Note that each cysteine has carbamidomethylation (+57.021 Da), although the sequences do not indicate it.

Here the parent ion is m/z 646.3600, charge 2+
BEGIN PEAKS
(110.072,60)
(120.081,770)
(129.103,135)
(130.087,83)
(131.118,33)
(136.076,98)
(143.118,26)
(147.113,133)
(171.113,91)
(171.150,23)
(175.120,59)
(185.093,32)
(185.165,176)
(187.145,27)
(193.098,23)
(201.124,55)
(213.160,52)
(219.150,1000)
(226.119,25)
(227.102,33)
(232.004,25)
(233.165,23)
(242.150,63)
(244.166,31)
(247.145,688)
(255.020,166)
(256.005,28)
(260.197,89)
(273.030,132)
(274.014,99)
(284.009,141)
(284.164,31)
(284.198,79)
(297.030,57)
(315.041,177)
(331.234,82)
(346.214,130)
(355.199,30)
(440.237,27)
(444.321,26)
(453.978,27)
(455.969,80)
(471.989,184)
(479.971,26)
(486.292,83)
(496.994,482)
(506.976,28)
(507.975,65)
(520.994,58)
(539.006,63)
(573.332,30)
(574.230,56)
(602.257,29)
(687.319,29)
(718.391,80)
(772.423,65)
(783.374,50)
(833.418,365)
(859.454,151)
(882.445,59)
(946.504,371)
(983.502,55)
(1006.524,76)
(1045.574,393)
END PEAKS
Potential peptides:
  FVVIDNCIALK: firm, 99%
Modified residues: only the fixed ones | Formula: C59H98N14O16S | Theoretical neutral mass: 1290.7006 Da | Mass error: +3.8 ppm | Species: Homo sapiens | Precursor neutral mass: 1290.705 Da | Residues the ladder does not order: F1-V2, N6-C7
Peak identities:
BEGIN PEAKS
(110.072,60) [?]
(120.081,770) [imm F]
(129.103,135) [y1-H2O]
(130.087,83) [y1-NH3]
(131.118,33) [?]
(136.076,98) [?]
(143.118,26) [?]
(147.113,133) [y1]
(171.113,91) [?]
(171.150,23) [?]
(175.120,59) [?]
(185.093,32) [?]
(185.165,176) [internal-VI-CO]
(187.145,27) [?]
(193.098,23) [?]
(201.124,55) [?]
(213.160,52) [internal-VI]
(219.150,1000) [a2]
(226.119,25) [?]
(227.102,33) [?]
(232.004,25) [?]
(233.165,23) [?]
(242.150,63) [?]
(244.166,31) [?]
(247.145,688) [b2]
(255.020,166) [?]
(256.005,28) [?]
(260.197,89) [y2]
(273.030,132) [?]
(274.014,99) [?]
(284.009,141) [?]
(284.164,31) [?]
(284.198,79) [?]
(297.030,57) [?]
(315.041,177) [?]
(331.234,82) [y3]
(346.214,130) [b3]
(355.199,30) [?]
(440.237,27) [?]
(444.321,26) [y4]
(453.978,27) [?]
(455.969,80) [?]
(471.989,184) [?]
(479.971,26) [?]
(486.292,83) [?]
(496.994,482) [?]
(506.976,28) [?]
(507.975,65) [?]
(520.994,58) [?]
(539.006,63) [?]
(573.332,30) [?]
(574.230,56) [?]
(602.257,29) [?]
(687.319,29) [?]
(718.391,80) [y6]
(772.423,65) [?]
(783.374,50) [?]
(833.418,365) [y7]
(859.454,151) [?]
(882.445,59) [?]
(946.504,371) [y8]
(983.502,55) [?]
(1006.524,76) [?]
(1045.574,393) [y9]
END PEAKS

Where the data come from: The sample was obtained from Homo sapiens. Sample details: strain: HEK293T; material: cells; method: Q Exactive, data-dependent MS/MS. Proteolysis was carried out with trypsin. Which fragmentation method? HCD.